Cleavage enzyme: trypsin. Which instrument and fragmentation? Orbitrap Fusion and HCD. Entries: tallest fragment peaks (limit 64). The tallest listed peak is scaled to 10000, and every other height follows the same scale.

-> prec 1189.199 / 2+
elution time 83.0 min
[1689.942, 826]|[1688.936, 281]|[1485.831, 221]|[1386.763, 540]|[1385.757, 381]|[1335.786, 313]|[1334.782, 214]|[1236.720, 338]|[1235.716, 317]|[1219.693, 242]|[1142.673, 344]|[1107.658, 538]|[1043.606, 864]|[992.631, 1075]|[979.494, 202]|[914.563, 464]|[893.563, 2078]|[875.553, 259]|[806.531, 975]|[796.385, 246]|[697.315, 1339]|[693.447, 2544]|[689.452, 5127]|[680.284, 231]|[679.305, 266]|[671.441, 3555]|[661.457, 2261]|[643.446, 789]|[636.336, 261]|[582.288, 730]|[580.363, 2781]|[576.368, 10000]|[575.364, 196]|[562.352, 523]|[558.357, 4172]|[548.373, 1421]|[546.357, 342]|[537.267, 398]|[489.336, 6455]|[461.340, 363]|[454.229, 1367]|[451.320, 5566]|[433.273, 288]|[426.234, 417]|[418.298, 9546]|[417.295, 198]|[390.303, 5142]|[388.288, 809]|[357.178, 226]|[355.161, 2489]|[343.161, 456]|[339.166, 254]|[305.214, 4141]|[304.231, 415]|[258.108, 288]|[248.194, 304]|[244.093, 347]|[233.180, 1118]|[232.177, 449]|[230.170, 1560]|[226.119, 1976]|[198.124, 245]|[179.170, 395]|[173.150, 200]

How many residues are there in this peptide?
Length: 16 residues.

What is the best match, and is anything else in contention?
(+304.21)-IASLPQEVQDVSLLEK(+304.21)
Confidence: 99%

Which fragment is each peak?
int PQ-CO at 198.12; int PQ at 226.12; int QD at 244.09; int QE at 258.11; tag ion at 305.21; int QEV-H2O at 339.17; int VQD at 343.16; int PQE at 355.16; int QEV at 357.18; a1 at 390.30; b1 at 418.30; int SLPQ at 426.23; y1 at 451.32; int PQEV at 454.23; a2 at 461.34; b2 at 489.34; a3 at 548.37; b3-H2O at 558.36; y2-H2O at 562.35; b3 at 576.37; y2 at 580.36; int PQEVQ at 582.29; a4 at 661.46; b4-H2O at 671.44; b4 at 689.45; y3 at 693.45; int PQEVQD at 697.32; y4 at 806.53; y5-H2O at 875.55; y5 at 893.56; b6 at 914.56; y6 at 992.63; b7 at 1043.61; y7 at 1107.66; b8 at 1142.67; y8 at 1235.72; y8 isotope at 1236.72; y9 at 1334.78; y9 isotope at 1335.79; b10 at 1385.76; b10 isotope at 1386.76; y12 at 1688.94

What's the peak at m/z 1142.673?
At m/z 1142.673 the ion is b8, which denotes the first 8 residues (IASLPQEV), charge 1+.